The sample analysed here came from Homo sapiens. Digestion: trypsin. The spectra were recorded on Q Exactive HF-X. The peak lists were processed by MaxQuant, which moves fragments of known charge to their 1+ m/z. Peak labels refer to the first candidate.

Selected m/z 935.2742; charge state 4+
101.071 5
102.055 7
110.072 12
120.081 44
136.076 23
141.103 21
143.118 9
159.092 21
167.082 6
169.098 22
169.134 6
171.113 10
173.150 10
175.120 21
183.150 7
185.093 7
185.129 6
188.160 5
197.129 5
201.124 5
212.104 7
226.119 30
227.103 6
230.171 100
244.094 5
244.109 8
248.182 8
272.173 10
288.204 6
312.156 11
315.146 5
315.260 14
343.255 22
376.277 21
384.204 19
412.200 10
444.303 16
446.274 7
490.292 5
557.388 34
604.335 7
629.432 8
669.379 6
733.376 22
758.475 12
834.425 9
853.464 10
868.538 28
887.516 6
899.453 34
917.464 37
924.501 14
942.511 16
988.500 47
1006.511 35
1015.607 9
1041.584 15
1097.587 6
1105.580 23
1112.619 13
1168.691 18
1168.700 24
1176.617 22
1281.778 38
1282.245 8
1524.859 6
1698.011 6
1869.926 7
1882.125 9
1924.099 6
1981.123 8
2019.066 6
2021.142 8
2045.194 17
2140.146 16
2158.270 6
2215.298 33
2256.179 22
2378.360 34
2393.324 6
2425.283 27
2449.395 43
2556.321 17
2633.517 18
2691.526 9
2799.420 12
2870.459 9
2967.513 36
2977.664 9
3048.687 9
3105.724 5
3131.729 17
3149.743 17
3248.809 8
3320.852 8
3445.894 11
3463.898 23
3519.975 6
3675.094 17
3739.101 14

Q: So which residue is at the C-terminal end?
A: R, arginine.

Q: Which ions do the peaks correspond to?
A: 175.120 -> y1 +R, 272.173 -> y2 +P, 629.432 -> y3 +K(+229.16), 758.475 -> y4 +E, 887.516 -> y5 +E, 1168.691 -> y8 +PAL, 1281.778 -> y9 +L, 1524.859 -> y11 +QD, 1882.125 -> y12 +K(+229.16), 2045.194 -> y13 +Y, 2158.270 -> y14 +I, 2215.298 -> y15 +G, 2378.360 -> y16 +Y, 2449.395 -> y17 +A, 2633.517 -> y19 +AL, 3248.809 -> y25, 343.255 -> b1 +(+229.16)-L, 490.292 -> b2 +M(+15.99), 604.335 -> b3 +N, 733.376 -> b4 +E, 834.425 -> b5 +T, 1006.511 -> b7 +TA, 1105.580 -> b8 +V, 1176.617 -> b9 +A, 669.379 -> b4-CH4SO, 917.464 -> b6-H2O, 942.511 -> b7-CH4SO, 988.500 -> b7-H2O, 1041.584 -> b8-CH4SO, 1112.619 -> b9-CH4SO, 2393.324 -> b18-CH4SO, 315.260 -> a1, 101.071 -> Imm-Q, 102.055 -> Imm-E, 136.076 -> Imm-Y, 230.171 -> whole tag

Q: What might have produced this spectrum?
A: (+229.16)-LM(+15.99)NETTAVALAYGIYK(+229.16)QDLPALEEK(+229.16)PR
Conf.: 99%
Competing matches: nothing close

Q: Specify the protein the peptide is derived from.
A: Heat shock 70 kDa protein 4 (HSPA4, P34932), residues 170 to 196.

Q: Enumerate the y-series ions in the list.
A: y1, y2, y3, y4, y5, y8, y9, y11, y12, y13, y14, y15, y16, y17, y19 and y25.